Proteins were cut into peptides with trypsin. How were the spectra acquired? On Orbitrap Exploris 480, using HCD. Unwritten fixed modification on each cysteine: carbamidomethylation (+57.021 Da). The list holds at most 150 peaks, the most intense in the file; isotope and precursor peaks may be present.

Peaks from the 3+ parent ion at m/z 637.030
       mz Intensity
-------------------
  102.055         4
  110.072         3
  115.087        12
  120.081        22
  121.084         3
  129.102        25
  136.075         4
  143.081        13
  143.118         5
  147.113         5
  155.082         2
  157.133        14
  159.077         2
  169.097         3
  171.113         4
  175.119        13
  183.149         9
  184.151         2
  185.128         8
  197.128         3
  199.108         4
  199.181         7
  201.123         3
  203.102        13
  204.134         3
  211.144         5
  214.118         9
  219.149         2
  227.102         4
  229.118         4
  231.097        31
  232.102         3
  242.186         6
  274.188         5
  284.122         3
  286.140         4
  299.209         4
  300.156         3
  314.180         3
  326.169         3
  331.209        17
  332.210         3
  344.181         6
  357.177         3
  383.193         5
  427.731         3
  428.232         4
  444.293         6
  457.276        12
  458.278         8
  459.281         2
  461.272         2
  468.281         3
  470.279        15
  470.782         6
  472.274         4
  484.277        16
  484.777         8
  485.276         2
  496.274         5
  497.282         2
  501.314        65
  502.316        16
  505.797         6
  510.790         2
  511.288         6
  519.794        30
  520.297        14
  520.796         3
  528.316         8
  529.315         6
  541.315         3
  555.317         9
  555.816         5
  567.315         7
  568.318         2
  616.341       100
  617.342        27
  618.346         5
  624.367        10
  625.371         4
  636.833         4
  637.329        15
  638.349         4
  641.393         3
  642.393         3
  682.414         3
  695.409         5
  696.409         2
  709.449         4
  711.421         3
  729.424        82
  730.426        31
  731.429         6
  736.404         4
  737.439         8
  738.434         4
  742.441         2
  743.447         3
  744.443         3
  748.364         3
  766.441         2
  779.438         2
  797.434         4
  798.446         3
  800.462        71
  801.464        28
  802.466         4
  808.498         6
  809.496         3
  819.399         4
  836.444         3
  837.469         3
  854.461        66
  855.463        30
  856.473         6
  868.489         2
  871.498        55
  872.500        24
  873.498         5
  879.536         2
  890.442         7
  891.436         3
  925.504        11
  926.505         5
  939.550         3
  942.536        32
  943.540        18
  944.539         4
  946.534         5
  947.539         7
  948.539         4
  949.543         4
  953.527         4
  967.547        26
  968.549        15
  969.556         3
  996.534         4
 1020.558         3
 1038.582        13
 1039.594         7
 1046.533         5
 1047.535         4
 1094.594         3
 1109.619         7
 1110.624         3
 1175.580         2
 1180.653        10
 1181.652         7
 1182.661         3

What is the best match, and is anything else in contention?
TELKPIDGIAAAIDGLGVR, firm, 99%

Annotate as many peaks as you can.
175.119	y1
274.188	y2
331.209	y3
444.293	y4
501.314	y5
616.341	y6
729.424	y7
800.462	y8
871.498	y9
942.536	y10
528.316	y11(2+)
231.097	b2
344.181	b3
472.274	b4
682.414	b6
797.434	b7
854.461	b8
427.731	b8(2+)
967.547	b9
484.277	b9(2+)
1038.582	b10
519.794	b10(2+)
1109.619	b11
555.317	b11(2+)
1180.653	b12
314.180	y3-NH3
711.421	y7-H2O
925.504	y10-NH3
326.169	b3-H2O
836.444	b8-H2O
949.543	b9-H2O
510.790	b10-H2O(2+)
203.102	a2
939.550	a9
115.087	int(AA-CO)
143.081	int(AA)
157.133	int(IA-CO)
183.149	int(PI-CO)
185.128	int(IA)
201.123	int(ID-CO)
211.144	int(PI)
214.118	int(AAA)
229.118	int(ID)
242.186	int(LK)
286.140	int(IDG)
300.156	int(AID)
357.177	int(DGIA)
383.193	int(PIDG)
468.281	int(ELKP)
496.274	int(PIDGI)
567.315	int(PIDGIA)
102.055	imm(E)
184.151	int(PI-CO) M+1
232.102	b2 M+1
332.210	y3 M+1
484.777	b9(2+) M+1
485.276	b9(2+) M+2
497.282	int(PIDGI) M+1
502.316	y5 M+1
520.297	b10(2+) M+1
520.796	b10(2+) M+2
555.816	b11(2+) M+1
568.318	int(PIDGIA) M+1
617.342	y6 M+1
618.346	y6 M+2
730.426	y7 M+1
731.429	y7 M+2
801.464	y8 M+1
802.466	y8 M+2
855.463	b8 M+1
856.473	b8 M+2
872.500	y9 M+1
873.498	y9 M+2
926.505	y10-NH3 M+1
943.540	y10 M+1
944.539	y10 M+2
968.549	b9 M+1
969.556	b9 M+2
1039.594	b10 M+1
1110.624	b11 M+1
1181.652	b12 M+1
1182.661	b12 M+2
Looks chimeric with: GIVEHLSPIFATLAPGVGK, 3+, precursor 636.03. Ions: y1 147.113, b2 171.113, y2 204.134, y5 457.276, y7 641.393, y8 742.441, b9 946.534